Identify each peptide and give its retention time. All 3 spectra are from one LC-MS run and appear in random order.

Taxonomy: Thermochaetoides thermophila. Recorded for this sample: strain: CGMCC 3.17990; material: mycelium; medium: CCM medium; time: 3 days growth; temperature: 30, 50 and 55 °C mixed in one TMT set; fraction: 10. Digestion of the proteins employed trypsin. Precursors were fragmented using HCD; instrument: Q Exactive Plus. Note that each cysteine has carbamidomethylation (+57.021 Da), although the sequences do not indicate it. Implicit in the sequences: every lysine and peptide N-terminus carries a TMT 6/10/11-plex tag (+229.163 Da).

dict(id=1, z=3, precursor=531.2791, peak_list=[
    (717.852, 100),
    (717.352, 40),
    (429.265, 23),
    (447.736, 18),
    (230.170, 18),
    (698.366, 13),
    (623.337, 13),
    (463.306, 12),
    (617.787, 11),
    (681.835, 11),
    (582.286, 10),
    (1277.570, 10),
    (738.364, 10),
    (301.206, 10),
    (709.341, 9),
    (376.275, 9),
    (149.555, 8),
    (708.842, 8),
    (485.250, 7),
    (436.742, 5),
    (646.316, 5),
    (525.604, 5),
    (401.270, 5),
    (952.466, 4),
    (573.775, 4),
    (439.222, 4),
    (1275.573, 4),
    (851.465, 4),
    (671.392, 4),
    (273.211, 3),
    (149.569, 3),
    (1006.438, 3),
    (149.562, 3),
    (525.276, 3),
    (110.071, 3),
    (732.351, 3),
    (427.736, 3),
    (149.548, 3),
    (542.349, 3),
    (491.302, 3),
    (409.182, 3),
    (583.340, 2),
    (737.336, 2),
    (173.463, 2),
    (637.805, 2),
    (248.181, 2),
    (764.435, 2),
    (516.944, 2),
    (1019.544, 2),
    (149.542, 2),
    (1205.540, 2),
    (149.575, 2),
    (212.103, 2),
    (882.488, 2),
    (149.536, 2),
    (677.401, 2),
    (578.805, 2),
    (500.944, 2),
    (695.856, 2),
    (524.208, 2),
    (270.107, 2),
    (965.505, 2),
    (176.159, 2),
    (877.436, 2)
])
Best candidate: AQPGDRDCSK
Confidence: 99%
Fragment assignments: 429.265 b2, 447.736 y5++, 230.170 tag ion, 698.366 b5, 623.337 y3, 463.306 y2, 582.286 y8++, 738.364 y4, 301.206 b1, 376.275 y1, 485.250 b7++, 646.316 y9++, 525.604 parent-NH3+++, 401.270 a2, 952.466 b7-NH3, 573.775 y8-NH3++, 439.222 y5-NH3++, 273.211 a1, 525.276 parent-H2O+++, 427.736 b6++, 583.340 b4, 637.805 y9-NH3++, 270.107 int(PGD), 877.436 y5-NH3
Eluted at 6.9 min

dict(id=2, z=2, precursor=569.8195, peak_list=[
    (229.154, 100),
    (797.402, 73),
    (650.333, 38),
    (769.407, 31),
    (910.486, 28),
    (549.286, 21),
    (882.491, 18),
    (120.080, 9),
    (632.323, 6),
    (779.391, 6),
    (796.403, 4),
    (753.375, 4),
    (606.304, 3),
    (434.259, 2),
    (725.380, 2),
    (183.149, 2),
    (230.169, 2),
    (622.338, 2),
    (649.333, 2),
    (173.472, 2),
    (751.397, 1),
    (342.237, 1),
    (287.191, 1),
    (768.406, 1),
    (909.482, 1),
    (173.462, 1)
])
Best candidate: GFDTFLPL
Confidence: 99%
Fragment assignments: 229.154 y2, 797.402 b5, 650.333 b4, 769.407 a5, 910.486 b6, 549.286 b3, 882.491 a6, 120.080 imm. F, 632.323 b4-H2O, 779.391 b5-H2O, 434.259 b2, 230.169 tag ion, 622.338 a4, 342.237 y3, 287.191 b1
Eluted at 36.6 min

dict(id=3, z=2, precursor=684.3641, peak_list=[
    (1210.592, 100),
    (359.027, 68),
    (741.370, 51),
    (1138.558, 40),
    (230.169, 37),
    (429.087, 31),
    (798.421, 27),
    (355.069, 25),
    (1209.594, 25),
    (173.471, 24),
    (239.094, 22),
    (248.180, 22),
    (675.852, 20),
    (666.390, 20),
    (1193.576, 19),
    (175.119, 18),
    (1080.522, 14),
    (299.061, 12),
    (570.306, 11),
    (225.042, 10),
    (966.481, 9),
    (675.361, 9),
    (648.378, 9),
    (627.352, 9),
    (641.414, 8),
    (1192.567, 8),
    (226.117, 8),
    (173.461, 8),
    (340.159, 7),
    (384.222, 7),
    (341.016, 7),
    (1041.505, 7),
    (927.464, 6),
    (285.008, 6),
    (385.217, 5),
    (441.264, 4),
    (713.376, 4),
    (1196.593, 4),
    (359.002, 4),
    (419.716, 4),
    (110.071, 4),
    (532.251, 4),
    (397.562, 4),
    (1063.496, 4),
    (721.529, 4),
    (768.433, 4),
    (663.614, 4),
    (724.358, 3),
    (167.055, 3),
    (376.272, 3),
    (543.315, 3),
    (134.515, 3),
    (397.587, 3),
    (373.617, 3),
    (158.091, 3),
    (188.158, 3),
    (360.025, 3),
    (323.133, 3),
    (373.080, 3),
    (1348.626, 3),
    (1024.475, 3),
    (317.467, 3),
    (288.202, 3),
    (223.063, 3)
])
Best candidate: PNEGNPQNIR
Confidence: 99%
Fragment assignments: 741.370 b5, 230.169 tag ion, 798.421 y7, 675.852 parent-NH3++, 175.119 y1, 1080.522 b8, 570.306 b3, 966.481 b7, 675.361 parent-H2O++, 627.352 y5, 340.159 int(NPQ), 1041.505 y9, 927.464 y8, 385.217 y3-NH3, 441.264 b2, 713.376 a5, 1063.496 b8-NH3, 158.091 y1-NH3, 1024.475 y9-NH3, 288.202 y2
Eluted at 9.4 min